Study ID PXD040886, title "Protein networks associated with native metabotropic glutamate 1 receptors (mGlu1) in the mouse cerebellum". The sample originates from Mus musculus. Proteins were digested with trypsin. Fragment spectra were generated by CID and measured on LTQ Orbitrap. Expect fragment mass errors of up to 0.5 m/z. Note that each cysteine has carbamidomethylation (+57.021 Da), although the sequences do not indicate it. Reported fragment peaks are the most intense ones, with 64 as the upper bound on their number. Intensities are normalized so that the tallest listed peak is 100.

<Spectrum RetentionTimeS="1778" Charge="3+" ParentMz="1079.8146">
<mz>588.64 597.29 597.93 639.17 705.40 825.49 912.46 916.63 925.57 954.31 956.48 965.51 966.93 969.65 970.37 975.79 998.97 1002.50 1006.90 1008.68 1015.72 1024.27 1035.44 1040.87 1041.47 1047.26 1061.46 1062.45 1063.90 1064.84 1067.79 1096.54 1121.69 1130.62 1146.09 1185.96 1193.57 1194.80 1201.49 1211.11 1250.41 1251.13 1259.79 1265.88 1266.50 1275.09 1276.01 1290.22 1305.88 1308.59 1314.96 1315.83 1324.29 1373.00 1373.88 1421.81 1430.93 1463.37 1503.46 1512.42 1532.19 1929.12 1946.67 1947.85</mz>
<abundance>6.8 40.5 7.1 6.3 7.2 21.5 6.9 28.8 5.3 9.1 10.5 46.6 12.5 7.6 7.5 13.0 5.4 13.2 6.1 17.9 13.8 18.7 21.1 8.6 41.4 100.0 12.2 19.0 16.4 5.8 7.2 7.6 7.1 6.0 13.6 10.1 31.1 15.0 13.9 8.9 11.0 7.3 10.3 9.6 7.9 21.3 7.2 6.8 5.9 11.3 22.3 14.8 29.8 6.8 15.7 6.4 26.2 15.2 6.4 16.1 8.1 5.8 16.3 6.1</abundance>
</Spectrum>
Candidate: unidentified
Measured neutral mass: 3236.422 Da